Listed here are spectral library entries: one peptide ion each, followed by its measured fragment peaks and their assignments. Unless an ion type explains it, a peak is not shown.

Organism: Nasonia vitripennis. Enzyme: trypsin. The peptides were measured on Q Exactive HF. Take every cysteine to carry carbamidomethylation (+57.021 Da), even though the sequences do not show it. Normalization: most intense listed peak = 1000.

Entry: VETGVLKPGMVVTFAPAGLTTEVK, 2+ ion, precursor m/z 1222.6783
229.118 <37> = b(2)
242.186 <121> = internal LK
246.181 <65> = y(2)
258.144 <93> = internal TGV
357.213 <48> = y(3)-H2O
369.176 <79> = b(4)-H2O
371.229 <66> = internal TGVL
375.222 <26> = y(3)
385.192 <24> = internal PGMV
387.186 <136> = b(4)
440.252 <55> = internal PAGLT
458.260 <134> = y(4)-H2O
468.245 <63> = b(5)-H2O
476.272 <56> = y(4)
484.256 <32> = internal PGMVV
486.255 <281> = b(5)
571.345 <94> = a(6)
577.318 <71> = y(5)
581.328 <93> = b(6)-H2O
599.339 <237> = b(6)
727.433 <87> = b(7)
747.424 <36> = y(7)
824.493 <34> = b(8)
915.513 <404> = y(9)
923.508 <82> = y(18)^2
980.053 <39> = y(19)^2
986.549 <143> = y(10)
1012.541 <33> = b(10)
1108.624 <63> = y(22)^2
1111.624 <50> = b(11)
1133.616 <57> = y(11)
1210.689 <53> = b(12)
1213.674 <41> = precursor-H2O^2
1234.667 <113> = y(12)
1333.737 <89> = y(13)
1432.804 <60> = y(14)
1458.803 <44> = b(14)
1529.838 <168> = b(15)
1620.876 <44> = y(16)
1697.911 <25> = b(17)
1699.907 <51> = y(17)-H2O
1717.918 <1000> = y(17)
1846.034 <80> = y(18)
1868.041 <30> = b(19)
1959.113 <39> = y(19)
Estimated confidence: near certain, 99%

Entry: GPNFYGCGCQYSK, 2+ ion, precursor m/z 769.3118
120.080 <93> = immonium F
127.086 <170> = a(2)
129.102 <1000> = y(1)-H2O
130.086 <124> = y(1)-NH3
136.075 <213> = immonium Y
147.112 <216> = y(1)
155.081 <118> = b(2)
216.134 <95> = y(2)-H2O
234.144 <152> = y(2)
269.124 <207> = b(3)
388.198 <270> = a(4)
397.206 <86> = y(3)
399.164 <54> = b(4)-NH3
416.192 <117> = b(4)
562.229 <69> = b(5)-NH3
685.294 <63> = y(5)
742.320 <164> = y(6)
902.344 <91> = y(7)
1122.432 <436> = y(9)
1269.498 <150> = y(10)
1383.543 <100> = y(11)
Estimated confidence: near certain, 99%

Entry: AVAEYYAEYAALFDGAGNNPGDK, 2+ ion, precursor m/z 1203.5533
171.113 <149> = b(2)
201.087 <167> = internal AE
242.149 <192> = b(3)
270.108 <107> = internal PGD
364.150 <337> = internal AEY
371.192 <266> = b(4)
416.213 <930> = y(4)
435.187 <227> = internal AEYA
527.212 <189> = internal AEYY
530.257 <298> = y(5)
534.255 <287> = b(5)
644.302 <139> = y(6)
697.318 <273> = b(6)
701.320 <507> = y(7)
768.357 <228> = b(7)
772.356 <171> = y(8)
829.379 <966> = y(9)
897.391 <274> = b(8)
944.404 <634> = y(10)
1060.462 <213> = b(9)
1091.473 <1000> = y(11)
1131.500 <175> = b(10)
1275.596 <799> = y(13)
1346.634 <649> = y(14)
1509.698 <510> = y(15)
1638.739 <286> = y(16)
1709.776 <435> = y(17)
1872.847 <225> = y(18)
Estimated confidence: near certain, 99%

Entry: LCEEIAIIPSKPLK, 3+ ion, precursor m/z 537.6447
129.102 <183> = y(1)-H2O
130.086 <64> = y(1)-NH3
147.113 <127> = y(1)
157.133 <37> = internal IA-CO
183.149 <78> = internal IP-CO
185.092 <32> = internal PS
185.128 <35> = internal IA
211.144 <70> = internal IP
215.139 <45> = internal EI-CO
231.096 <44> = internal EE-CO
243.134 <33> = internal EI
246.125 <32> = a(2)
259.092 <52> = internal EE
260.196 <57> = y(2)
274.122 <74> = b(2)
290.077 <53> = internal CE
298.212 <34> = internal IAI
313.186 <112> = internal PSK
326.209 <61> = y(6)-H2O^2
335.217 <195> = y(6)^2
354.163 <32> = internal EEI-H2O
357.249 <282> = y(3)
372.176 <36> = internal EEI
391.760 <30> = y(7)^2
419.121 <111> = internal CEE
427.255 <30> = internal EIAI
443.211 <42> = internal EEIA
485.342 <49> = y(4)
523.323 <49> = internal PSKPL
532.206 <123> = b(4)
572.377 <67> = y(5)
645.288 <73> = b(5)
651.413 <48> = y(6)-H2O
669.428 <1000> = y(6)
688.332 <45> = a(6)
698.312 <30> = b(6)-H2O
716.326 <340> = b(6)
782.512 <153> = y(7)
829.406 <108> = b(7)
895.598 <58> = y(8)
966.632 <73> = y(9)
Estimated confidence: near certain, 99%